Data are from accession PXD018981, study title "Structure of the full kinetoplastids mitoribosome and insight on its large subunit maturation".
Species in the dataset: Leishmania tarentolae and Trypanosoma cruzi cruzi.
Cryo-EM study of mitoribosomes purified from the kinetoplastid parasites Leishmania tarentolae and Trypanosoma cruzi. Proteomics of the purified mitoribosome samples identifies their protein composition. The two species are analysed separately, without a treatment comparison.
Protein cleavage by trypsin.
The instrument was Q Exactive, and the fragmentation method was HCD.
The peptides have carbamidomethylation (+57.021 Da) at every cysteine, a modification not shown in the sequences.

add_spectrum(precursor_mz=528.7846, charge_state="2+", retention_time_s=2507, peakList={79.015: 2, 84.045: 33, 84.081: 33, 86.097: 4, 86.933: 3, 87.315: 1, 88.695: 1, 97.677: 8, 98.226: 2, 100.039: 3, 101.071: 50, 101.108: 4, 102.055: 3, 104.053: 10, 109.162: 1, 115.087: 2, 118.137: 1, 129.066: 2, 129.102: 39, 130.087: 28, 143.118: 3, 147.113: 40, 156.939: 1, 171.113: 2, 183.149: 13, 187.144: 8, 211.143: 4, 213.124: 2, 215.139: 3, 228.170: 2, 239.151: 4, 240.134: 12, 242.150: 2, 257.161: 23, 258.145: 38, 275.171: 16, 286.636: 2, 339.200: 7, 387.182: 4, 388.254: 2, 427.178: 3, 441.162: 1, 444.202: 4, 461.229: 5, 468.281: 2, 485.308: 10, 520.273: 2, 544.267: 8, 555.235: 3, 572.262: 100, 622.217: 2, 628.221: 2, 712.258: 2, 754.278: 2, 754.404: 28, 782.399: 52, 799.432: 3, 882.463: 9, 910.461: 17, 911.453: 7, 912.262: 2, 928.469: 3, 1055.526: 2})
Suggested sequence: (+42.01)-GMRGQPLQK
Chance of being right: 0.99
PTMs: acetylation on the N-terminus | Molecular formula: C44H77N15O13S | Monoisotopic mass: 1055.5546 Da | Mass error: +0.0 ppm | Bonds covered: 7 of 8 | Protein match: Small ribosomal subunit protein mS29 (LtaPh_1200400, A0A640KGW8) | Measured neutral mass: 1055.555 Da | Order not shown by the fragments: M2-R3
Fragment ions: b5+ (572.26), b7+ (782.40), immonium Q (101.07), y1+ (147.11), y1-H2O+ (129.10), y2-NH3+ (258.15), immonium Q-NH3 (84.05), immonium K-NH3 (84.08), a7+ (754.40), y1-NH3+ (130.09), y2-H2O+ (257.16), b8+ (910.46), y2+ (275.17), PL-CO internal (183.15), immonium M (104.05), y4+ (485.31), a8+ (882.46), a5+ (544.27), QPL internal (339.20), immonium K (101.11), immonium L/I (86.10), b3+ (387.18), PL internal (211.14), b4+ (444.20), b4-NH3+ (427.18), b1+ (100.04), b5-NH3+ (555.24), y4-NH3+ (468.28), LQ internal (242.15), b5++ (286.64), y3+ (388.25), precursor-NH3++ (520.27)